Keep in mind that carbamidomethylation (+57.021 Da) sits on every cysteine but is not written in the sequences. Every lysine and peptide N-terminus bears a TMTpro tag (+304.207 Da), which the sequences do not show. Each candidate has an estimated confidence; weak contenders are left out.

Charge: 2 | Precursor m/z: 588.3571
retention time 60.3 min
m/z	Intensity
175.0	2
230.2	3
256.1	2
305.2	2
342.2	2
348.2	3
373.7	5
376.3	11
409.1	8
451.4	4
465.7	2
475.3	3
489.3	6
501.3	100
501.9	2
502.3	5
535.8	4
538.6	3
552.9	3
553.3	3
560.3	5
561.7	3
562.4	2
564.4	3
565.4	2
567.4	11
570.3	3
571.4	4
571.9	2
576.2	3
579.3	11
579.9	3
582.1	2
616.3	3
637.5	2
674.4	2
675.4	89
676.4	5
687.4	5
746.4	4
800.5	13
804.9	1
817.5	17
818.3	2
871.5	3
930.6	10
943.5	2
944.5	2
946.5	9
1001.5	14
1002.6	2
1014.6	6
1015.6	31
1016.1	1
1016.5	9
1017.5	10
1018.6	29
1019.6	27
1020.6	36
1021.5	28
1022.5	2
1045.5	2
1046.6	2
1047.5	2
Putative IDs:
1) ALADAALAR, very strong
Share of listed intensity explained: 51%; Bond coverage: 8 of 8; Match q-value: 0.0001; Order not shown by the fragments: none
Fragment annotation:
501.3  y5
675.4  b4
817.5  b6
1001.5  b8
800.5  y8
579.3  p-H2O 2+
376.3  b1
930.6  b7
489.3  b2
560.3  b3
687.4  y7
676.4  b4 isotope
746.4  b5
616.3  y6
348.2  a1
342.2  y3-NH3
818.3  b6 isotope
1002.6  b8 isotope

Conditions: The sample was taken from Streptomyces formicae. Experimental condition: material: whole-cell biomass; medium: SFM agar; time: 5 days growth. The protease here was trypsin. Spectra were acquired by CID fragmentation; the instrument was Orbitrap Eclipse. Fragment tolerance: 0.5 m/z.